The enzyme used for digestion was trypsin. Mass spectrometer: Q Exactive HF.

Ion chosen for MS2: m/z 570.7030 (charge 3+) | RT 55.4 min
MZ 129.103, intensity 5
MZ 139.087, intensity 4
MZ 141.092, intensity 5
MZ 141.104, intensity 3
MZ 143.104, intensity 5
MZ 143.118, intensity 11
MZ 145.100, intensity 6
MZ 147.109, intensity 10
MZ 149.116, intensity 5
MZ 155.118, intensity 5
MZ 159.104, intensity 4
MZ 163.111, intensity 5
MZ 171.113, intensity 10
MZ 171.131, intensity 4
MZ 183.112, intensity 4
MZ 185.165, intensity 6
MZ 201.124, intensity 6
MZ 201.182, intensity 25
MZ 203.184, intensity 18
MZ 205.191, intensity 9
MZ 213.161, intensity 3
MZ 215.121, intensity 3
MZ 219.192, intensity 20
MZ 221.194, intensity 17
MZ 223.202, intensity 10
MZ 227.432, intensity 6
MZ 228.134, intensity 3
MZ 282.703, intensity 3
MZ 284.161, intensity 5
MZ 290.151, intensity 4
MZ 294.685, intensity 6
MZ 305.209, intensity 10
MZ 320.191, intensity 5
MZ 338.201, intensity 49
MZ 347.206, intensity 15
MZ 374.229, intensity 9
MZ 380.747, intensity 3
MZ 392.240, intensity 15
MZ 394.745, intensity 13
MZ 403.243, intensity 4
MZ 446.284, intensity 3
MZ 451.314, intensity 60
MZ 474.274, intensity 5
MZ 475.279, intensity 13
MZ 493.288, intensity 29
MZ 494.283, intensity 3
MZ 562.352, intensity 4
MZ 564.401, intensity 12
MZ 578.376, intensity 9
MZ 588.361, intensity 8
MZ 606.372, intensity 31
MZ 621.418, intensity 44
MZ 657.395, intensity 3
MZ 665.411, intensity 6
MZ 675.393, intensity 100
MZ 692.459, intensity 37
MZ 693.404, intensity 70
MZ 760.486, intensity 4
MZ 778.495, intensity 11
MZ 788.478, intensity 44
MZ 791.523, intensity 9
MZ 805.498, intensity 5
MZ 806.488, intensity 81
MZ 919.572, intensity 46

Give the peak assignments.
y1 +K[iTRAQ8plex] at 451.31, y2 +L at 564.40, y2++ at 282.70, y3 +G at 621.42, y4 +A at 692.46, y5 +V at 791.52, b1 +[iTRAQ8plex]-S at 392.24, b2 +T at 493.29, b3 +I at 606.37, b4 +S at 693.40, b5 +L at 806.49, b6 +L at 919.57, b2-H2O at 475.28, b3-H2O at 588.36, b4-H2O at 675.39, b5-H2O at 788.48, a3 at 578.38, a4 at 665.41, a5 at 778.50, internal VA-CO at 143.12, internal VA at 171.11, internal IS-H2O at 183.11, internal LV-CO at 185.17, internal IS at 201.12, internal LV at 213.16, internal VAG at 228.13, whole tag at 305.21

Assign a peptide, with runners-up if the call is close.
[iTRAQ8plex]-STISLLVAGLK[iTRAQ8plex], 99%

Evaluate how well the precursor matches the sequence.
Referenced to the computed m/z of 570.7044, the error is -2.4 ppm.

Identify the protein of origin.
Cytoplasmic dynein 1 heavy chain 1 (DYNC1H1, A0A452FYL3), residues 798 to 808 (other genes whose proteins hold it: 1).